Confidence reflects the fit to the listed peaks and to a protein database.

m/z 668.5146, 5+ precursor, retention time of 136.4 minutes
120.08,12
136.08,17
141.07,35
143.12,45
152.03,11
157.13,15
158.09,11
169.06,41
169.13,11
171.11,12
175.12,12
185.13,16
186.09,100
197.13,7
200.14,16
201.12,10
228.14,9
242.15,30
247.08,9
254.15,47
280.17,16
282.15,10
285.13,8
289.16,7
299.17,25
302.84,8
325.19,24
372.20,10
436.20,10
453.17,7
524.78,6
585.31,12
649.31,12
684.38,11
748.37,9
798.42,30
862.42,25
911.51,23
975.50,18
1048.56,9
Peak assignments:
- 175.12: y1 +R
- 289.16: y2 +N
- 436.20: y3 +M[Oxidation]
- 649.31: y5 +NV
- 862.42: y7 +NV
- 975.50: y8 +L
- 186.09: b2 +AN
- 299.17: b3 +L
- 372.20: y3-CH4SO
- 585.31: y5-CH4SO
- 684.38: y6-CH4SO
- 798.42: y7-CH4SO
- 911.51: y8-CH4SO
- 1048.56: y9-CH4SO
- 169.06: b2-NH3
- 282.15: b3-NH3
- 158.09: a2
- 143.12: GL-CO internal
- 157.13: LA-CO internal
- 171.11: GL internal
- 185.13: LA internal
- 200.14: NL-CO internal
- 228.14: NL internal
- 242.15: LAG internal
- 247.08: MD internal
- 285.13: FH internal
- 453.17: HEAD internal
- 120.08: imm F
- 136.08: imm Y
Best match: ANLAGLMDGYFHHEADIEGGQHLNVNVM[Oxidation]NR (confidence 90%)
Modified residues: oxidation on M28
Calculated monoisotopic mass: 3337.5357 Da
Precursor error: +0.3 ppm
Explained intensity: 75%
Bond coverage: 8 of 29
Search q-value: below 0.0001
From protein: Formate acetyltransferase (pflB, B4EV98)

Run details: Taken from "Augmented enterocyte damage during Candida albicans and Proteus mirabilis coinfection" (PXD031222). Species in the dataset: Candida albicans and Proteus mirabilis HI4320. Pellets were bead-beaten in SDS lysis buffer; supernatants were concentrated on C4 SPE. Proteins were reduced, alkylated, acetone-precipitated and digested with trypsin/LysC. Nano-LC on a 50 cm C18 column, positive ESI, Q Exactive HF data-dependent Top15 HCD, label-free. Sample details: strain: HI4320; medium: KBM cell culture medium; treatment: none (unconditioned medium); time: 5 h. The digesting enzyme was trypsin. The instrument was Q Exactive HF.